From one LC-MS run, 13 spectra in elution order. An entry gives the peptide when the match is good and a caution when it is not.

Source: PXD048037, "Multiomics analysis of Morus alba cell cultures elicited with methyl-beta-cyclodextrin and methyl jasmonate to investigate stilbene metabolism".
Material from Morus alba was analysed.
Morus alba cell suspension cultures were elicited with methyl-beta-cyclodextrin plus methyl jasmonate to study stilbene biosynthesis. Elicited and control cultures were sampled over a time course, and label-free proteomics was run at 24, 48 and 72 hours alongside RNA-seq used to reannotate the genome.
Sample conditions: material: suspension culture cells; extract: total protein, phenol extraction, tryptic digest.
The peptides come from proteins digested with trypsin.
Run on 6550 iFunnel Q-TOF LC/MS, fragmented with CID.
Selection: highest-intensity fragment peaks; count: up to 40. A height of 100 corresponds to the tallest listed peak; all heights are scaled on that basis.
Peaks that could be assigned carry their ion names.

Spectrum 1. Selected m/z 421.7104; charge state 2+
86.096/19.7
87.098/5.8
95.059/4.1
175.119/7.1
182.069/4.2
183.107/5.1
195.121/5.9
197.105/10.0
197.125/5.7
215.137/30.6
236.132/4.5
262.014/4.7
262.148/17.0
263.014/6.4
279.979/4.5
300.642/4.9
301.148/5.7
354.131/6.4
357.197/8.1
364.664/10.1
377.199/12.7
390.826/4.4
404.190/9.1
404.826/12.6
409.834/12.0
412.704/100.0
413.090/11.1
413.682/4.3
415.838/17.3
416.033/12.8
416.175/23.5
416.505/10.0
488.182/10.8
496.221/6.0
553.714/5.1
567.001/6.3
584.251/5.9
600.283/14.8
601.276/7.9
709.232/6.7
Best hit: unknown

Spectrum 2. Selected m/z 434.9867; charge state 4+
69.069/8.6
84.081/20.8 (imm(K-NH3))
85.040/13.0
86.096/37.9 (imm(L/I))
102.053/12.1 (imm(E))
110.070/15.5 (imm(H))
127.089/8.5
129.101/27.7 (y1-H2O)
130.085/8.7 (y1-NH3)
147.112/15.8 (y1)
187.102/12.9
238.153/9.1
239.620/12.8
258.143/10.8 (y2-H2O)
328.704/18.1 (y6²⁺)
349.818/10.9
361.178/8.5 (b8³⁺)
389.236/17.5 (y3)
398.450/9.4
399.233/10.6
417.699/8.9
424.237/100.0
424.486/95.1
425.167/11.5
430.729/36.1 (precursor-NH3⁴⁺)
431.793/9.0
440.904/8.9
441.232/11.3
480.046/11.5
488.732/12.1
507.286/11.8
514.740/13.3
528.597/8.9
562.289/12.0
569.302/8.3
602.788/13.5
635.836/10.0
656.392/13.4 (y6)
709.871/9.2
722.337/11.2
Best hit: HKEEEEKK[Carbamyl]PGLLEK (prob. 0.10); HKEEEEK[Carbamyl]KPGLLEK (prob. 0.10); HK[Carbamyl]EEEEKKPGLLEK (prob. 0.10); [Carbamyl]-HKEEEEKKPGLLEK (prob. 0.05); anything else (prob. 0.65)
These differ only in where the modification sits.

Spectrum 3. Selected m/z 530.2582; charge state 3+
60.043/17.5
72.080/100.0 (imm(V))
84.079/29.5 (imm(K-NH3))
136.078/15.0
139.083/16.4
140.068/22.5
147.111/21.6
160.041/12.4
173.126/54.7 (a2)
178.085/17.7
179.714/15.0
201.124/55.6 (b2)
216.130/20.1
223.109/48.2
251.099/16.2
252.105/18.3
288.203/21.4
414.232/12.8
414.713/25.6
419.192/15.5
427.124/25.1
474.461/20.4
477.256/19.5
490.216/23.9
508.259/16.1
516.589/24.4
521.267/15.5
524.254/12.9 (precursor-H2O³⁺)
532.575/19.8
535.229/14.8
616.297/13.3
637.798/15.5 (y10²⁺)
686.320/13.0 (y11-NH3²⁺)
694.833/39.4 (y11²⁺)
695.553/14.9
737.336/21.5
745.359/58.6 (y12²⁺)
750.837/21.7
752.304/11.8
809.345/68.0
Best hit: VTNSEHMTELKEK[Carbamyl] (prob. 0.15); VTNSEHMTELK[Carbamyl]EK (prob. 0.10); anything else (prob. 0.75)
These differ only in where the modification sits.

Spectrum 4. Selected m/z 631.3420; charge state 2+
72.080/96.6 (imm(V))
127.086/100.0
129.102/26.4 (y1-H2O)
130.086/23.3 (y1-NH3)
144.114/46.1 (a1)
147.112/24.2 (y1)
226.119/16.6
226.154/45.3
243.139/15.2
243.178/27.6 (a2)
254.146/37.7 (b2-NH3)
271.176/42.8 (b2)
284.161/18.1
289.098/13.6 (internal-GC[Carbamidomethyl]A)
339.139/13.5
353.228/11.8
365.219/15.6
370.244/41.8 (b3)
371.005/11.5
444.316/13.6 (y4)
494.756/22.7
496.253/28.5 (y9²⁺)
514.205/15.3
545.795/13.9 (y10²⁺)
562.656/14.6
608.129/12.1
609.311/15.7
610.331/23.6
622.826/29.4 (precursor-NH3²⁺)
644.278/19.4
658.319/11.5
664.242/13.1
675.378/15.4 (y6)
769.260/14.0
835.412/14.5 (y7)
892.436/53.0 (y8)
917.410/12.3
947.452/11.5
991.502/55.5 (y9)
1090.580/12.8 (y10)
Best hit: K[Carbamyl]VVGC[Carbamidomethyl]AC[Carbamidomethyl]VVVK (prob. 0.90)
Modified residues: carbamylation on K1, carbamidomethylation on C5 and carbamidomethylation on C7; Matched intensity: 59%; Protein: 40S ribosomal protein S12 (L484_013506, W9R0I8)

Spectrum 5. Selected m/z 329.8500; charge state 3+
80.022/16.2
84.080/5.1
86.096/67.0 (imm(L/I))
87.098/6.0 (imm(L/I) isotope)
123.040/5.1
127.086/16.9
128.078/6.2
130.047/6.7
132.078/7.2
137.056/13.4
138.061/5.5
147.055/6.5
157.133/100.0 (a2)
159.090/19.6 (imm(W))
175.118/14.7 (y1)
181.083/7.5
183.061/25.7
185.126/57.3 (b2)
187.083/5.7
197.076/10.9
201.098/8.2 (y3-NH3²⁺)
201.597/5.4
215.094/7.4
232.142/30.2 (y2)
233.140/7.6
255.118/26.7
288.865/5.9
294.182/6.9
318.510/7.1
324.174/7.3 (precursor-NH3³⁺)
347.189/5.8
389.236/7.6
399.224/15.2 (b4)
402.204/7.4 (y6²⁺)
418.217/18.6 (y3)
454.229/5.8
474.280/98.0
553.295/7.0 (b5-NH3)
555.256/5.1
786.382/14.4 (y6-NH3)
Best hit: LAVDK[Carbamyl]WGR (prob. 0.90)
Modified residues: carbamylation on K5; Matched intensity: 53%

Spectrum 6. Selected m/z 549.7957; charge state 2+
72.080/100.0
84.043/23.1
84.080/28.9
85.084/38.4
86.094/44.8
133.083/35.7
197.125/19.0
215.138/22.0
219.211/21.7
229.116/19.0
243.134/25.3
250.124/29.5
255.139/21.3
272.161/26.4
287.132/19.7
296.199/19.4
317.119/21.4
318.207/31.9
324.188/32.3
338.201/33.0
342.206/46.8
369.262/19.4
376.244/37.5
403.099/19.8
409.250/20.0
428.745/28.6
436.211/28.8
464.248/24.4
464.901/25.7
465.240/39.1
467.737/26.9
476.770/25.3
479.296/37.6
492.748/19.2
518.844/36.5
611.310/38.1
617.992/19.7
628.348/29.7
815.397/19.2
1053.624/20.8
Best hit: no reliable match

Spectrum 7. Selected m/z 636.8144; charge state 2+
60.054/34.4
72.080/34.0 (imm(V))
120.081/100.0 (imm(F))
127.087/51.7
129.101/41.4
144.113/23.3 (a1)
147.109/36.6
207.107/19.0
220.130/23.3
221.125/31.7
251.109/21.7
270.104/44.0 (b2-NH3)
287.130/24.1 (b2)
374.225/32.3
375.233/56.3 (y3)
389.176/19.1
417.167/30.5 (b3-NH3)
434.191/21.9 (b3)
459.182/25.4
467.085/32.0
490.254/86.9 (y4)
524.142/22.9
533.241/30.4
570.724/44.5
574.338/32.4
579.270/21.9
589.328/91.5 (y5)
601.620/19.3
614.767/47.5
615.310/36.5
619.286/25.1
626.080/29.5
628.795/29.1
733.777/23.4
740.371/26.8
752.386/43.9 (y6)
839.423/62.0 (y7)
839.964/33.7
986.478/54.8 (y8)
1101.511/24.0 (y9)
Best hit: K[Carbamyl]DFSYVDLSR (prob. 0.85); anything else (prob. 0.15)
Modified residues: carbamylation on K1; Matched intensity: 47%; Protein: Polygalacturonase inhibitor (L484_028058, W9SID6)

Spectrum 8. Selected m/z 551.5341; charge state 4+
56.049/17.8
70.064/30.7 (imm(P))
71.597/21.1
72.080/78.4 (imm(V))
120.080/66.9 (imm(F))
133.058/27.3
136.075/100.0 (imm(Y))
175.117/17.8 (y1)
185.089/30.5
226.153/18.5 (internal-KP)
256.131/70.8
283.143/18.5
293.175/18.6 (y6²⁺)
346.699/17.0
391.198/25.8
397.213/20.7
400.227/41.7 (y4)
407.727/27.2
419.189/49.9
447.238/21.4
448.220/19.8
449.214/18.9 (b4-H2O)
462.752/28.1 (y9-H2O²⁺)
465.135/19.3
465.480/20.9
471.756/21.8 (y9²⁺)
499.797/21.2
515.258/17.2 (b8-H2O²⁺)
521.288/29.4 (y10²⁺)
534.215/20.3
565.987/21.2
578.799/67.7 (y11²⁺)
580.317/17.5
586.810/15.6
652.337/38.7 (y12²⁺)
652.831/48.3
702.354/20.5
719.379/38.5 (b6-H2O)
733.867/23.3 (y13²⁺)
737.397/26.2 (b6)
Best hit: EVTHK[Carbamyl]VYFDVEIDGKPAGR (prob. 0.40); anything else (prob. 0.60)

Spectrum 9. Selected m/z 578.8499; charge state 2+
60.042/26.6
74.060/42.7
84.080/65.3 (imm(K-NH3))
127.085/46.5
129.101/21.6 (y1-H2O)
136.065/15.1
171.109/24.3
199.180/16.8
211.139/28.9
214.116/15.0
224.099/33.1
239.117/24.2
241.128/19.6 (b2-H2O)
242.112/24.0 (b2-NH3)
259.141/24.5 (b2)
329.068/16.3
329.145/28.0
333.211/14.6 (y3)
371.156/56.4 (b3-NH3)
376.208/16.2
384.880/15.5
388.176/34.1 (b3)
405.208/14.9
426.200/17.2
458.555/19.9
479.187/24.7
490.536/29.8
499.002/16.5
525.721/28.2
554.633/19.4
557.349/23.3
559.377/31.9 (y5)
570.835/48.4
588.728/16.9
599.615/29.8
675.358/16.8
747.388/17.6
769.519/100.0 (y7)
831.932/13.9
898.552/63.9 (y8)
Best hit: SK[Carbamyl]EPILLSVK (prob. 0.40); anything else (prob. 0.60)

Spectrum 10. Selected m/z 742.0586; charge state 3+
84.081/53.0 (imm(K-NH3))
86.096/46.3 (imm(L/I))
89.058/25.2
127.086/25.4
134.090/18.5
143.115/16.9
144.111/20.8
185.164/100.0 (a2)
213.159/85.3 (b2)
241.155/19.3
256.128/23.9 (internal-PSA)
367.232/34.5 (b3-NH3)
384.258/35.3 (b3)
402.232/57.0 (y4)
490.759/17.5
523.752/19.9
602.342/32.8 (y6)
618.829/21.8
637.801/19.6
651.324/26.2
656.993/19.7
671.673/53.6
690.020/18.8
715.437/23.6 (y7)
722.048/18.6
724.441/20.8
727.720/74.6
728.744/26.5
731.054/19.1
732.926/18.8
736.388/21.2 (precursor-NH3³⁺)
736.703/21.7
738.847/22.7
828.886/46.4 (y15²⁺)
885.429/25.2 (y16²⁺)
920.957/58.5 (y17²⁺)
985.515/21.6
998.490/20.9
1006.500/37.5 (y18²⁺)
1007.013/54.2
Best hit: LVK[Carbamyl]ALC[Carbamidomethyl]ADHNVNMLTVPSAK (prob. 0.40); anything else (prob. 0.60)

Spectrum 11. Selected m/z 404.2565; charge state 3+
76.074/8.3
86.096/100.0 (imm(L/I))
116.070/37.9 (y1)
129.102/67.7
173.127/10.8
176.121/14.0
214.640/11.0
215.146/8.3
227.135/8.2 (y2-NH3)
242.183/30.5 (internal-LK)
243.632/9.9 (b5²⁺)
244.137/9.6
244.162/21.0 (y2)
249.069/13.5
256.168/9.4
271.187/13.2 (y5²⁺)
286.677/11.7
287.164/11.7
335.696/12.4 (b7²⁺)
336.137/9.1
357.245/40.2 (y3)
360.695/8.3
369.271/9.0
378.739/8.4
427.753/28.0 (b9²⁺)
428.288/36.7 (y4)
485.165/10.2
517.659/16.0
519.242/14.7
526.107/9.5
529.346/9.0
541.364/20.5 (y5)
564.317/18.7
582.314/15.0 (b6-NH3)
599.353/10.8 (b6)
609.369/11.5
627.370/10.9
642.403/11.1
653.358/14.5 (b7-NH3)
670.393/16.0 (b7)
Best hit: SAK[Carbamyl]VGLALALKP (prob. 0.50); [Carbamyl]-SAKVGLALALKP (prob. 0.10); anything else (prob. 0.40)
These differ only in where the modification sits.

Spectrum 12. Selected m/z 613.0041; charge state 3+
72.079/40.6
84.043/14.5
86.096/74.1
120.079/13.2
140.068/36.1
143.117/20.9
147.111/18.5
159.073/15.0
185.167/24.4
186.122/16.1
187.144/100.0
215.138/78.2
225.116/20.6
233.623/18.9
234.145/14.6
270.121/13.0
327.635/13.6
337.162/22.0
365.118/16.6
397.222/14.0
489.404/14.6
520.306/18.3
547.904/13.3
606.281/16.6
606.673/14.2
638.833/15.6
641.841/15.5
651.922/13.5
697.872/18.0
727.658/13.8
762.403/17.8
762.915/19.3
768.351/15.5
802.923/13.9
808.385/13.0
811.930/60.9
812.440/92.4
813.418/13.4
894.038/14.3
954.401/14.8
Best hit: unassigned

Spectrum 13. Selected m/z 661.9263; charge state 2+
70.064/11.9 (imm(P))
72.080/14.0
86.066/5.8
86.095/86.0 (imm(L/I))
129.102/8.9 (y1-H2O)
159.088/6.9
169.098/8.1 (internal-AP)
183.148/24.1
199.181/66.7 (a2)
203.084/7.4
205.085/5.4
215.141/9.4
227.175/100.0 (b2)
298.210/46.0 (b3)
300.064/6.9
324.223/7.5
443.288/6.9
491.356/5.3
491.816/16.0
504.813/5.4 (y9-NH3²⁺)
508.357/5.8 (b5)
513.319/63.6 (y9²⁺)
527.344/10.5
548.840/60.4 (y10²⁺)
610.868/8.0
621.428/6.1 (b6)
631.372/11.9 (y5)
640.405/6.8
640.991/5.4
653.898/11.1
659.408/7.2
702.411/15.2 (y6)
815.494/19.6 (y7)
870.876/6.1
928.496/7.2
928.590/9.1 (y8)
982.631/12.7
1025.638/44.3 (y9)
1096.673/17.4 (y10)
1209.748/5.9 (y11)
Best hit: LIAPILAELAK[Carbamyl]K (prob. 0.80); anything else (prob. 0.20)